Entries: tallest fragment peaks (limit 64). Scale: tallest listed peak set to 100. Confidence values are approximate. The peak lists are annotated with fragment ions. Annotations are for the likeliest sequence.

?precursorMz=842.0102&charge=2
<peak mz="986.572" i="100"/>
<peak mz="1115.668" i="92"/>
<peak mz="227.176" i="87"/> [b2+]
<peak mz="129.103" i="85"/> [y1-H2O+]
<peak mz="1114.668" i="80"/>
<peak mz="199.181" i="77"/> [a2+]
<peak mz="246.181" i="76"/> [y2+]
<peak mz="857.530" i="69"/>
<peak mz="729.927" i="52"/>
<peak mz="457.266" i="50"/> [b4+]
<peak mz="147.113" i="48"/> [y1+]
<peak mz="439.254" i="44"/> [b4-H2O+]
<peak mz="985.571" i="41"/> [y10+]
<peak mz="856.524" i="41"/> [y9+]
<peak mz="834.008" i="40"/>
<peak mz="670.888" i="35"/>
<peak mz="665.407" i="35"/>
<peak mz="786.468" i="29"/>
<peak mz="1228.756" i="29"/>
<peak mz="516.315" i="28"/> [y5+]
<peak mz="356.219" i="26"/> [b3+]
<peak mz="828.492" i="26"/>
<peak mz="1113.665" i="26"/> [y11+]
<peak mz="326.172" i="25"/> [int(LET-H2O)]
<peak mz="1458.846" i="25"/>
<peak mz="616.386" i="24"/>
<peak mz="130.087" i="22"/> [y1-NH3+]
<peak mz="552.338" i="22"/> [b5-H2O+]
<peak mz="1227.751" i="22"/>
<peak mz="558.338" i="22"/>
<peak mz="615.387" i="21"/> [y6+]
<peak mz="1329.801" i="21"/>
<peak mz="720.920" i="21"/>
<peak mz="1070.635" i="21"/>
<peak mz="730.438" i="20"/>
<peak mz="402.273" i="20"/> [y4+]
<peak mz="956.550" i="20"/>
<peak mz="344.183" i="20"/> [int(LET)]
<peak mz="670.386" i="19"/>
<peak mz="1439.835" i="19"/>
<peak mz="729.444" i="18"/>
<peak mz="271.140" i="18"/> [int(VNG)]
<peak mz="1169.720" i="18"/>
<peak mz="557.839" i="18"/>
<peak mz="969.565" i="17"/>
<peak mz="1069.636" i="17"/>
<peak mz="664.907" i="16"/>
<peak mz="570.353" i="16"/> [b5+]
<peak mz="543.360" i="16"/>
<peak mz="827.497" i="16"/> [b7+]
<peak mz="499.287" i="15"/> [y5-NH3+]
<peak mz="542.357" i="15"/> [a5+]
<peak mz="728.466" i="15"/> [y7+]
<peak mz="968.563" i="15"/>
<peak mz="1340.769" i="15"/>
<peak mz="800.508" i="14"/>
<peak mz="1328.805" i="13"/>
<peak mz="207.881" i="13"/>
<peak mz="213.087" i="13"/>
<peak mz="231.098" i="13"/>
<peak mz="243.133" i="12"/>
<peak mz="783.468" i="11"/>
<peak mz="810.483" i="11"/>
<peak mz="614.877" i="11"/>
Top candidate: LLETLKEGAIVNGVVK
Confidence: 0.99
Other candidates: none in contention
Elemental formula: C76H135N19O23
Calculated mass: 1681.9978 Da
Mass error: +4.8 ppm
Explained intensity: 44%
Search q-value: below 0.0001
Residues whose order the peaks leave open: G8-A9, G13-V14

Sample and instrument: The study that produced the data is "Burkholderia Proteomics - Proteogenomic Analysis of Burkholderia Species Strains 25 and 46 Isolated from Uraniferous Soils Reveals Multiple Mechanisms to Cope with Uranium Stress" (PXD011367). organism=Burkholderia sp. H5.7(2011). Two Burkholderia strains isolated from uranium-contaminated soil were grown in microcosms with or without uranyl nitrate to study how they cope with uranium stress. Cell proteomes from treated and untreated cultures at day 1, the time of maximum uranium depletion, were compared by label-free shotgun proteomics alongside genome sequencing. Recorded for this sample: strain: SRS-46; genome: SAMN08567954; material: cells; treatment: untreated (no uranium); dose: 0 µM uranium; time: 1 day; medium: 4 M medium with 0.04% yeast extract. Proteins were digested with trypsin. Note that the instrument was Q Exactive.